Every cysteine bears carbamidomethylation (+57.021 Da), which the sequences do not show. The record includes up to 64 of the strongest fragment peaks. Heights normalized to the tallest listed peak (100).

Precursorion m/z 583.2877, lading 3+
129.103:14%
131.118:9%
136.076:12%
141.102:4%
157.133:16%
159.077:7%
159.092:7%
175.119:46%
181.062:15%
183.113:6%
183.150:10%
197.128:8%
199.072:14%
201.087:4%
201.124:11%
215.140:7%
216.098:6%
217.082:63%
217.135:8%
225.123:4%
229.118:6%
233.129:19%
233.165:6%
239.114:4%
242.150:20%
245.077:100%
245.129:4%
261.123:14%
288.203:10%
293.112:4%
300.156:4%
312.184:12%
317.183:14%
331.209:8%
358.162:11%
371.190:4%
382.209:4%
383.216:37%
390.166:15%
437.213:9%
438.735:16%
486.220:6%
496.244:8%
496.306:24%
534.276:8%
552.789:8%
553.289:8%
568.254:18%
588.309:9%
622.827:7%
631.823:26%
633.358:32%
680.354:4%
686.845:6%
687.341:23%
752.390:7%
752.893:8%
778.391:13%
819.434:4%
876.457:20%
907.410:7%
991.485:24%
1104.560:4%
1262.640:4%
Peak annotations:
175.12,y1 +R
383.22,y3 +AH
496.31,y4 +I
633.36,y5 +H
317.18,y5²⁺
819.43,y6 +W
876.46,y7 +G
438.74,y7²⁺
991.49,y8 +D
496.24,y8²⁺
1104.56,y9 +I
552.79,y9²⁺
588.31,y10²⁺ +A
1262.64,y11 +S
631.82,y11²⁺
752.39,y13²⁺ +LQ
245.08,b2 +DE
358.16,b3 +L
486.22,b4 +Q
686.85,y12-H2O²⁺
687.34,y12-NH3²⁺
217.08,a2
159.08,internal-SA
201.12,internal-ID-CO
216.10,internal-QS
229.12,internal-ID
242.15,internal-LQ
300.16,internal-AID
371.19,internal-ELQ
159.09,Imm-W
553.29,y9²⁺+i
752.89,y13²⁺+i
Leading candidate: DELQSAIDGWHIAHR
Estimated probability: 0.99
Modifications: none; Chemical formula: C76H114N24O24; Theoretical neutral mass: 1746.8438 Da; Mass error: -1.4 ppm; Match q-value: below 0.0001; Organism: Paracoccus denitrificans; Residues the ladder does not order: D1-E2, A13-H14

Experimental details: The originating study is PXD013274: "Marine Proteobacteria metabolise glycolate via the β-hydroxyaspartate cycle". The sample analysed here came from Paracoccus denitrificans PD1222. Experimental condition: strain: PD1222; material: cells; time: mid-exponential phase; extract: SDS lysate, tryptic peptides (SP3). The peptides result from digestion with trypsin. Instrument | Q Exactive.